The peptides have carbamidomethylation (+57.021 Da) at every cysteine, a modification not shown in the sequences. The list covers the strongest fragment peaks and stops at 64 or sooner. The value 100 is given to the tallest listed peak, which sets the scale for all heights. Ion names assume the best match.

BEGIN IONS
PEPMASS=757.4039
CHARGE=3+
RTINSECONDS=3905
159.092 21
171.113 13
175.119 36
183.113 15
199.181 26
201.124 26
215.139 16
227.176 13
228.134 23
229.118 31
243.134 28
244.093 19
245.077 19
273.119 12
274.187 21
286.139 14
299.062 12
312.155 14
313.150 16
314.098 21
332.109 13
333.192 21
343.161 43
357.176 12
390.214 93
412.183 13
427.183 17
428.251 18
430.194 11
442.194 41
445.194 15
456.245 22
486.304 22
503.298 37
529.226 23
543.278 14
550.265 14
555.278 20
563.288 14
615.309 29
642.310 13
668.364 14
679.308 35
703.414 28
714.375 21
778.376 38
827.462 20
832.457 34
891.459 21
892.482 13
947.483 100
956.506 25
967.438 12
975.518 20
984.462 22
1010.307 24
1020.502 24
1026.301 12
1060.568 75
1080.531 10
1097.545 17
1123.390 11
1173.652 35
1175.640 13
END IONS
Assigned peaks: 159.09 Imm-W, 228.13 b_3, 286.14 int(GLD), 313.15 int(PTN), 314.10 int(DES-H2O), 332.11 int(DES), 333.19 y_2, 343.16 b_4, 357.18 int(NEL), 390.21 y_3, 428.25 a_5, 442.19 int(PTNE), 445.19 int(IDES), 456.25 b_5, 503.30 y_4, 543.28 b_6, 555.28 int(PTNEL), 668.36 int(PTNELL), 703.41 y_6, 832.46 y_7, 947.48 y_8, 967.44 b_10-NH3, 984.46 b_10, 1060.57 y_9, 1097.55 b_11, 1173.65 y_10
Interpretation: GGLDLSPTNELLIDESLIGWK
Match confidence: 99%
Lower-ranked matches: none
Modified residues: none; Elemental formula: C102H164N24O34; Calculated monoisotopic mass: 2269.1842 Da; Mass error: +2.5 ppm; Matched intensity: 51%; Bond coverage: 13 of 20; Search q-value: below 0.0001; Organism: Aliivibrio salmonicida; Order taken from the database: G1-L3, P7-E10, S16-L17, W20-K21

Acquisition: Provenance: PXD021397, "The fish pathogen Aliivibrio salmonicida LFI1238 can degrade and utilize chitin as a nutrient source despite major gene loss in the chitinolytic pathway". The material is from Aliivibrio salmonicida LFI1238. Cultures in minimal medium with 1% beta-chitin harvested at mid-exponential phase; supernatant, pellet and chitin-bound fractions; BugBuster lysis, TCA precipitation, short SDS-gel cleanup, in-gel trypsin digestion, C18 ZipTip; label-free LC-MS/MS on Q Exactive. Sample conditions: strain: LFI1238; medium: minimal medium with 1% beta-chitin as sole carbon source; time: mid-exponential phase. Proteolytic enzyme: trypsin. Measured on Q Exactive (HCD).